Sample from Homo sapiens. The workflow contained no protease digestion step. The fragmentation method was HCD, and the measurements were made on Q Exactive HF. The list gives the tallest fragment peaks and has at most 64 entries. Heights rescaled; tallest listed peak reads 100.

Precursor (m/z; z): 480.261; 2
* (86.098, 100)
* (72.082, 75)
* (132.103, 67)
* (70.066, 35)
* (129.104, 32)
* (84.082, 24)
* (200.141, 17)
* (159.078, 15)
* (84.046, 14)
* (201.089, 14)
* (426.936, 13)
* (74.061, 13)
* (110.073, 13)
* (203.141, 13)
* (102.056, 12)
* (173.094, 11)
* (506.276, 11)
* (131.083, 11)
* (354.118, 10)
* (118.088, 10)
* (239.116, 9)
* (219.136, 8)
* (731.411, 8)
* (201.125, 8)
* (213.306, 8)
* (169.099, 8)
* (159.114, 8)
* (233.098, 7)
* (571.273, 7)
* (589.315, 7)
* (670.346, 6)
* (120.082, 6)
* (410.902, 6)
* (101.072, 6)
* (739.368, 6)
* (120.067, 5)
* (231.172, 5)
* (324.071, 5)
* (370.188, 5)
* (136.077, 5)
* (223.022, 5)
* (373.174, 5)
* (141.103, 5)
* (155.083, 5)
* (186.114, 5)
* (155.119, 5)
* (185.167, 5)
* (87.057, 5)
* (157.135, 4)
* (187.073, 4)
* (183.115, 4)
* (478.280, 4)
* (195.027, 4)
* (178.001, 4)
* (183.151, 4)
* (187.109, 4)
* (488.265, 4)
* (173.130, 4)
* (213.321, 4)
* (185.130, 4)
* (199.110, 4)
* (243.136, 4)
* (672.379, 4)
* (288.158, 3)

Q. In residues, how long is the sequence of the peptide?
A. It has 9 residues.

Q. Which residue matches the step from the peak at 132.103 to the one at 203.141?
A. A residue mass of 71.037, that of alanine (A), matches the observed gap of 71.038.

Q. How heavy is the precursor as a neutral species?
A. By the relation M = (m/z − 1.00728) × 2, M is 958.507 Da.

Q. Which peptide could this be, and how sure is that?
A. KEDPTVSAL
Assignment confidence: near certain

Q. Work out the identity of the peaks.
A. 86.098 immonium L/I, 72.082 immonium V, 132.103 y1, 70.066 immonium P, 84.082 immonium K-NH3, 159.078 internal SA, 84.046 immonium E-H2O, 74.061 immonium T, 203.141 y2, 102.056 immonium E, 131.083 internal SA-CO, 201.125 internal TV, 169.099 internal VS-H2O, 159.114 internal VS-CO, 571.273 b5, 670.346 b6, 739.368 b7-H2O, 370.188 b7-H2O++, 373.174 b3, 183.115 internal TV-H2O, 187.109 internal VS, 173.130 internal TV-CO, 185.130 y2-H2O, 199.110 internal PT, 288.158 internal TVS